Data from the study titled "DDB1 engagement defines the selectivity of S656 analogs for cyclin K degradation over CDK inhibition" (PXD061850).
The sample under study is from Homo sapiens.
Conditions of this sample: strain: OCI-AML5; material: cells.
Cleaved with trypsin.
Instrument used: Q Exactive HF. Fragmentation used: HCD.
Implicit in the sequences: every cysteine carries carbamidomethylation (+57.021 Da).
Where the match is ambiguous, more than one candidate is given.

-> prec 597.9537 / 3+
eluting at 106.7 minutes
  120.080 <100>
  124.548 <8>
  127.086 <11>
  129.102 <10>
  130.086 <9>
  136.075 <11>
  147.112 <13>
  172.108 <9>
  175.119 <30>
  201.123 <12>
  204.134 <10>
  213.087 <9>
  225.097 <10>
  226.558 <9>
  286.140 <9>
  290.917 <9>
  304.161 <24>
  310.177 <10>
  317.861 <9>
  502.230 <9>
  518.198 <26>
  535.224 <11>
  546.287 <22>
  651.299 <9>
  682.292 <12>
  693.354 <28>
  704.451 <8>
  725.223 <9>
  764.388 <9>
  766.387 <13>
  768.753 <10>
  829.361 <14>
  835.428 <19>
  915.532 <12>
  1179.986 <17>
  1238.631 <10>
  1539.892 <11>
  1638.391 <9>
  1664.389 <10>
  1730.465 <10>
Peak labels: 120.080 imm F; 127.086 a1; 175.119 y1; 304.161 y2; 518.198 b4-17; 535.224 b4; 546.287 y4; 682.292 b5; 693.354 y5; 764.388 y6; 829.361 b6; 835.428 y7
Sequence: [+26.0157]-QQDHFFQAAFLEER [85%] or something unlisted [15%]
Error: +0.9 ppm | Matched intensity: 52% | Bonds covered: 9 of 13 | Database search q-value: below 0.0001 | Protein: Pleckstrin (PLEK, P08567)